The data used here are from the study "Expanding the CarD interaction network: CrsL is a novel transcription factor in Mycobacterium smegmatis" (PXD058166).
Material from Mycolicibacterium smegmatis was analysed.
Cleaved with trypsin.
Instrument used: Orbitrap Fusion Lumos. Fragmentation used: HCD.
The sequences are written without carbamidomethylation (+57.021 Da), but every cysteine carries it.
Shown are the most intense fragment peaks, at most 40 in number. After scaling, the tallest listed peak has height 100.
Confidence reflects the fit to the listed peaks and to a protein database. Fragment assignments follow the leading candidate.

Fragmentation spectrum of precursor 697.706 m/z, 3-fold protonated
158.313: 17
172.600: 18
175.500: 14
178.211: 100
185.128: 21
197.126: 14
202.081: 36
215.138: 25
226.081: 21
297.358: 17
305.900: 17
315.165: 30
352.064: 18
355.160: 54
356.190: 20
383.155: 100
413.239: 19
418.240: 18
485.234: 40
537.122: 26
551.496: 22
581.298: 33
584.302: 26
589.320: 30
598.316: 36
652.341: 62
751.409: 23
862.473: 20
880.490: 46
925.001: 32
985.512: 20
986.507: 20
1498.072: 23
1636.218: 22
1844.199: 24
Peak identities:
418.240,y4
581.298,y5 +Y
652.341,y6 +A
751.409,y7 +V
985.512,y9 +AY
925.001,y17^2
880.490,b8
589.320,b11^2 +PEA
172.600,y3-NH3^2
226.081,b2-NH3
Interpretation: NQALRPVTPEAYVAYGVSR
Est. probability: 90%
Competing matches: none
Modifications: none
Matched intensity: 29%